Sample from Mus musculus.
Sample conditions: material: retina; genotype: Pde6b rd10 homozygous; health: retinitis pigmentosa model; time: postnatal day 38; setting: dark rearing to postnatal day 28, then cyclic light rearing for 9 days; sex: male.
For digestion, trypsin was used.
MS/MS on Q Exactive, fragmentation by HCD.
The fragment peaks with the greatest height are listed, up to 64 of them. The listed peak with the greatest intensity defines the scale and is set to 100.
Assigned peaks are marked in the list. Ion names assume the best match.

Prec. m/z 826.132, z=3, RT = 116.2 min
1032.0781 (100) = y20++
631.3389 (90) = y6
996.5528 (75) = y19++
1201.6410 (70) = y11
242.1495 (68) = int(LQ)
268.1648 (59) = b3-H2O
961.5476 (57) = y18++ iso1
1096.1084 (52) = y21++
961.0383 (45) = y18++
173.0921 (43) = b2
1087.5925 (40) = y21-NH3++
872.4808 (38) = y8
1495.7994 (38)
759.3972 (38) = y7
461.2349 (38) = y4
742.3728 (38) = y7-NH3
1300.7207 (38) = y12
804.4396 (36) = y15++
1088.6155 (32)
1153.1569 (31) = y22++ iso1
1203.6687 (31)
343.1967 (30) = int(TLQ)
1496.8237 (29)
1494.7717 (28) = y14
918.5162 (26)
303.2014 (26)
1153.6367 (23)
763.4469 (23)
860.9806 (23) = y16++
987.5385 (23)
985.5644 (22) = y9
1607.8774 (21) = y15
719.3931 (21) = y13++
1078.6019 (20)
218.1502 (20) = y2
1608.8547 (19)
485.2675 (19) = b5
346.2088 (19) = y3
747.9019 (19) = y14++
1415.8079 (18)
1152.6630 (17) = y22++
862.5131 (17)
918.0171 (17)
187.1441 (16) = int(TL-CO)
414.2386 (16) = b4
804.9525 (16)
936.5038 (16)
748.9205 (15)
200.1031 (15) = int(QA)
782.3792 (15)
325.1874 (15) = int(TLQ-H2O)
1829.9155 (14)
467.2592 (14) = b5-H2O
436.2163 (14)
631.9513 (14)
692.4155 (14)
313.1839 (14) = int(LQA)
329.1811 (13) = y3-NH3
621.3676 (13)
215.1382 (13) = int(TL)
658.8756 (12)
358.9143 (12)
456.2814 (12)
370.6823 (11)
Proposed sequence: ATLQAASLILGHVSELLQGIDQAK (high)
Theoretical neutral mass: 2475.3697 Da
Intensity explained: 72%
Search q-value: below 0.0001
Precursor neutral mass: 2475.374 Da